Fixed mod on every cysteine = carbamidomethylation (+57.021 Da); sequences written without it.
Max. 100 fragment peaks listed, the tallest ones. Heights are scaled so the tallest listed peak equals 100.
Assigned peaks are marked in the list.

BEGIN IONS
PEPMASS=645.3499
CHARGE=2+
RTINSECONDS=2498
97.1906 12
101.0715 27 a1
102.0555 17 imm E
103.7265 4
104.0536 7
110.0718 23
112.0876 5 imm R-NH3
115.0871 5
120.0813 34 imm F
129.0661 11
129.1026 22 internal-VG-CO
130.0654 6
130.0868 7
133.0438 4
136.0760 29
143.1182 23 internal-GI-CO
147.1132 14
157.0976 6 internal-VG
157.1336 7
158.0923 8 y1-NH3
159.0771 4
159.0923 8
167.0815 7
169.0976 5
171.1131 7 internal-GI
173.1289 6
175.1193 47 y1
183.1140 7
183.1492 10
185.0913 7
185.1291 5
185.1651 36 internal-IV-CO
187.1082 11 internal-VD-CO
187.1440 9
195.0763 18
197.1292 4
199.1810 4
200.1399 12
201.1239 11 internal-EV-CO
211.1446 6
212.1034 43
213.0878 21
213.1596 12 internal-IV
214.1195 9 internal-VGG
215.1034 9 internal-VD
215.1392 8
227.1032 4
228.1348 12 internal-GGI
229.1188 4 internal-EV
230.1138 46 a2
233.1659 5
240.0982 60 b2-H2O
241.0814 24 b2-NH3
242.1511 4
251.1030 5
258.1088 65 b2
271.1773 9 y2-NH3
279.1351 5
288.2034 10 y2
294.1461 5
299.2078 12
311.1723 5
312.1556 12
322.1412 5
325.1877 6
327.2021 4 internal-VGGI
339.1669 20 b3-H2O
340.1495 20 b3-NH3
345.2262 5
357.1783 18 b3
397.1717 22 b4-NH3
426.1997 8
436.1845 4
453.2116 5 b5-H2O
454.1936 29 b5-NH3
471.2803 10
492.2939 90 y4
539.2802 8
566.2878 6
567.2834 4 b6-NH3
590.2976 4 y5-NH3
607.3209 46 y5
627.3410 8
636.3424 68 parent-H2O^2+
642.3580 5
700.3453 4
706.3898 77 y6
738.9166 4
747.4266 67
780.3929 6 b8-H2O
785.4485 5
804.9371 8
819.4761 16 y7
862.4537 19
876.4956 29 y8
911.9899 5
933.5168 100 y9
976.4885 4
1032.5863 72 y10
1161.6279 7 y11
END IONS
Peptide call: QEVGGIVDGFLR
Estimated probability: 0.99
Formula: C57H92N16O18 | Theoretical neutral mass: 1288.6776 Da | Explained intensity: 68% | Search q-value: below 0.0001 | Protein: Flexible cuticle protein 12 (A0A3Q8C043) | Location: 56-67

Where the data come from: Six edible insect species were profiled by nanoflow LC-MS/MS to build homology-based protein databases and detect allergens. The design compares species rather than treatments. The sample: material: dried whole insect powder. Protease used: trypsin. Data acquired on Q Exactive HF.